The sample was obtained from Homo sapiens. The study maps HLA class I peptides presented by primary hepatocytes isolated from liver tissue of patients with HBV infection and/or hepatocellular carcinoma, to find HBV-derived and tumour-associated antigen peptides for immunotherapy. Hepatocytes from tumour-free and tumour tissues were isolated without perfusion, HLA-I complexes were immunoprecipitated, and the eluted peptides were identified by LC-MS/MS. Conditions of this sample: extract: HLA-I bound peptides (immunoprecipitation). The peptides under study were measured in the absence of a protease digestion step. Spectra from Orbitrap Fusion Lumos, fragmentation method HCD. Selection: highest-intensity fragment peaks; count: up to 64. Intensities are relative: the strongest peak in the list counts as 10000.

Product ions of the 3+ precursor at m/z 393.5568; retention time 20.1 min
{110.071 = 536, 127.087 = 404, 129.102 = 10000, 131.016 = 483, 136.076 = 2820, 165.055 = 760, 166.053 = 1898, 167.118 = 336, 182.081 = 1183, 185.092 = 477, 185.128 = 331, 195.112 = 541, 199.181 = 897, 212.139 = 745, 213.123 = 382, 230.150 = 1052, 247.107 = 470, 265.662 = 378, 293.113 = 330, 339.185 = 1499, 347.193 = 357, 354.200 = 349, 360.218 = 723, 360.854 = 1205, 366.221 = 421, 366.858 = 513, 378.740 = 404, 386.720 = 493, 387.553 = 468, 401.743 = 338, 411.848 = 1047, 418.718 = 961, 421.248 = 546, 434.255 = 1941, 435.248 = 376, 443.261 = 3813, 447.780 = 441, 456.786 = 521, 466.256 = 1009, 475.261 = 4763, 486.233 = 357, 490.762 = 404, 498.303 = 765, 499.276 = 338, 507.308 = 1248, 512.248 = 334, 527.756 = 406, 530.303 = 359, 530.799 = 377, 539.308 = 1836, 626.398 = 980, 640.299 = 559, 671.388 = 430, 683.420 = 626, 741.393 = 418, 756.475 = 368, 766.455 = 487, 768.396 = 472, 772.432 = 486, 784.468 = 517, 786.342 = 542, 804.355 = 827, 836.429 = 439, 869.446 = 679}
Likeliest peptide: TKIIRDKGTM[+15.9949] (almost certain)
Elemental formula: C49H91N15O16S
Precursor mass error: -0.3 ppm
Explained intensity: 36%
Source protein: Carbamoyl-phosphate synthase [ammonia], mitochondrial (CPS1, P31327)
Residues whose order the peaks leave open: I4-G8
Fragment matches: 475.261: y_8(2+), 443.261: y_8-CH4SO(2+), 166.053: y_1, 539.308: y_9(2+), 507.308: b_9(2+), 230.150: b_2, 466.256: y_8-H2O(2+), 418.718: y_7(2+), 498.303: b_9-H2O(2+), 212.139: b_2-H2O, 456.786: b_8(2+), 386.720: y_7-CH4SO(2+), 772.432: y_7-CH4SO, 387.553: prec-H2O(3+), 447.780: b_8-H2O(2+), 836.429: y_7, 213.123: b_2-NH3, 530.799: y_9-NH3(2+), 530.303: y_9-H2O(2+)